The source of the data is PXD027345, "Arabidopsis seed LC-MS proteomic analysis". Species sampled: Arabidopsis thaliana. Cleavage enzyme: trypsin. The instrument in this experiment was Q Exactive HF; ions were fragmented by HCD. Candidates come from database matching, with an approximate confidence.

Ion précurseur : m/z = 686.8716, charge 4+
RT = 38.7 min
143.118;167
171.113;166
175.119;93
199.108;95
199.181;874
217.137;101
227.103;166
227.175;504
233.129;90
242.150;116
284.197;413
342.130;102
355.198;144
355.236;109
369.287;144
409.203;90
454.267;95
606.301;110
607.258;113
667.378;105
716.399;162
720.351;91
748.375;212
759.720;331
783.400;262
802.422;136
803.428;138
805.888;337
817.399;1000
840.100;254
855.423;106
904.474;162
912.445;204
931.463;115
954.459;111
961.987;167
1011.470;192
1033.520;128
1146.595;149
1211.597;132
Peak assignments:
mz,ion
175.119,y1
607.258,y6
720.351,y7
817.399,y8
409.203,y8++
954.459,y9
1211.597,y12
606.301,y12++
748.375,y16++
805.888,y17++
855.423,y18++
912.445,y19++
961.987,y20++
759.720,y23+++
783.400,y24+++
840.100,y26+++
227.175,b2
284.197,b3
199.181,a2
143.118,int. LG-CO
171.113,int. LG
199.108,int. PE-CO
227.103,int. PE
242.150,int. GIA
355.198,int. PEK
355.236,int. LGIA
454.267,int. PEKV
667.378,int. PEKVNV
Best hit: LLGIAPEKVNVN(+0.98)GGAVSLGHPLGC(+57.02)SGAR
Probability correct: 98%
PTMs: deamidation on N12 and carbamidomethylation on C24 | Formula: C118H198N36O37S | Calculated monoisotopic mass: 2743.4439 Da | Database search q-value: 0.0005 | Precursor neutral mass: 2743.457 Da